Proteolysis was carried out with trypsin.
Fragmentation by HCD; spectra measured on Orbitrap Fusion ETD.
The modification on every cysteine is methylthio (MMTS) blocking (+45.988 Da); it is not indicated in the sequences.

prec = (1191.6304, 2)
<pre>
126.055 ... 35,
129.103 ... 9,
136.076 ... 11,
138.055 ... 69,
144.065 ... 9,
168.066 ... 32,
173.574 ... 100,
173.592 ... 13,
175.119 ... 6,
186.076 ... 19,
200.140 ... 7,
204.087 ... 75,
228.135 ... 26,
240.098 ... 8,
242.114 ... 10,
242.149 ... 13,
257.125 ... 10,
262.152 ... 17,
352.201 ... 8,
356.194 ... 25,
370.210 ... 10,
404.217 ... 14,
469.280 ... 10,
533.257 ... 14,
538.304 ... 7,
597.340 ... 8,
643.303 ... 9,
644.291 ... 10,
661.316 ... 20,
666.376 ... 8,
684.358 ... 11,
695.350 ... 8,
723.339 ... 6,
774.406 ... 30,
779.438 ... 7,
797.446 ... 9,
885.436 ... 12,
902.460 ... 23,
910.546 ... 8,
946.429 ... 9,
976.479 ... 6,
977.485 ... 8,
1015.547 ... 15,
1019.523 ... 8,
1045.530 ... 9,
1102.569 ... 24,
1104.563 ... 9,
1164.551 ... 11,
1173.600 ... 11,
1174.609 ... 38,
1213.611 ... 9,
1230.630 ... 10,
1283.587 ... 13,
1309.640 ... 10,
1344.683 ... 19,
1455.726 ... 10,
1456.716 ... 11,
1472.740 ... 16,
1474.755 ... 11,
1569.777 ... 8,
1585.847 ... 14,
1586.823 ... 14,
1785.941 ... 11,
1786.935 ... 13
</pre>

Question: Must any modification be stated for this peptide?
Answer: No, none to report.

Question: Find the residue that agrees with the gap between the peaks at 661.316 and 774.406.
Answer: For a gap of 113.090, the match is leucine or isoleucine (L/I), with residue mass 113.084.

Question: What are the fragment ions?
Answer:
  404.217 y3
  533.257 y4
  661.316 y5
  774.406 y6
  902.460 y7
  1015.547 y8
  1102.569 y9
  1230.630 y10
  1344.683 y11
  1472.740 y12
  1585.847 y13
  1785.941 y15
  228.135 b2
  356.194 b3
  469.280 b4
  597.340 b5
  797.446 b7
  910.546 b8
  129.103 y1-H2O
  643.303 y5-H2O
  644.291 y5-NH3
  885.436 y7-NH3
  1213.611 y10-NH3
  1455.726 y12-NH3
  779.438 b7-H2O
  200.140 a2
  370.210 internal QQL
  1786.935 y15 isotope

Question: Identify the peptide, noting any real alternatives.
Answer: VQQLQSLLQNQSLQLQEQEK
Match probability: 99%
Runners-up: nothing close

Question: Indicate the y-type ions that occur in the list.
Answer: y3, y4, y5, y6, y7, y8, y9, y10, y11, y12, y13 and y15.

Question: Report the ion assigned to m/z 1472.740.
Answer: The identity of the m/z 1472.740 peak is y12: the last 12 residues (QNQSLQLQEQEK), charge 1+.

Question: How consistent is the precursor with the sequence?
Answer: The theoretical value, m/z 1191.6348, yields a relative error of -3.7 ppm.

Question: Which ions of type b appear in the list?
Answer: b2, b3, b4, b5, b7 and b8.